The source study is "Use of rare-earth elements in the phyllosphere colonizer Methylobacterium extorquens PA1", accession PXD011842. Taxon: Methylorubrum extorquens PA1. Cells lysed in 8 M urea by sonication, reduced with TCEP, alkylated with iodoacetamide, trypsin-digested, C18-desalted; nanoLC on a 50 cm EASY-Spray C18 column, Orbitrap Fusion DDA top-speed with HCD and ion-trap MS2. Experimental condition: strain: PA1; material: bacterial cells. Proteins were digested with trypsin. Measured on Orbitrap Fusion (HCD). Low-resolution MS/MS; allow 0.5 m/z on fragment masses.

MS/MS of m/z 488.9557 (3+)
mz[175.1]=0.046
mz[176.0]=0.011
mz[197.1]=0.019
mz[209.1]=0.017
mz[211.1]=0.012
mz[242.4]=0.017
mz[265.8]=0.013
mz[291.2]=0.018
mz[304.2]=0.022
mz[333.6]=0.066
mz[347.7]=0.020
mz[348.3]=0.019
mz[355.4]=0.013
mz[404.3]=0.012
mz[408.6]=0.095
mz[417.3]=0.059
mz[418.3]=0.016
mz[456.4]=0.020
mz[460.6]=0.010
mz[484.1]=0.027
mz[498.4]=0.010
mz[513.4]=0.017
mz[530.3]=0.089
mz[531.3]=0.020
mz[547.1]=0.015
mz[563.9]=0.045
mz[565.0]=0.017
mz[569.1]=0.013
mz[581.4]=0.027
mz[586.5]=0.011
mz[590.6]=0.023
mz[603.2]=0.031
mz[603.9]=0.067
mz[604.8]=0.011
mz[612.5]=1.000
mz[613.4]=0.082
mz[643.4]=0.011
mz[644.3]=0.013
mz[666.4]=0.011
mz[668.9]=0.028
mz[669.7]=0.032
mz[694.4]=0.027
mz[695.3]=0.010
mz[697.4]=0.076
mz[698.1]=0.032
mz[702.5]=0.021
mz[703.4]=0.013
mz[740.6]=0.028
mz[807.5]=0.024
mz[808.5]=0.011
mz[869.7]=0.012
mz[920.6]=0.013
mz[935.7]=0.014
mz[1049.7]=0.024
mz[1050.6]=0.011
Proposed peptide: AGLPTREPLLLER (confident)
PTMs: none
Theoretical neutral mass: 1463.8460 Da
Error: -0.5 ppm
Matched intensity: 64%
Bond coverage: 9 of 12
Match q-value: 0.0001
Neutral mass: 1463.845 Da
Identified fragments: {"175.1": "y1", "304.2": "y2", "417.3": "y3", "530.3": "y4", "740.6": "y6", "563.9": "y9++", "612.5": "y10++", "408.6": "y10+++", "668.9": "y11++", "697.4": "y12++", "581.4": "b11++", "418.3": "y3 iso1", "531.3": "y4 iso1"}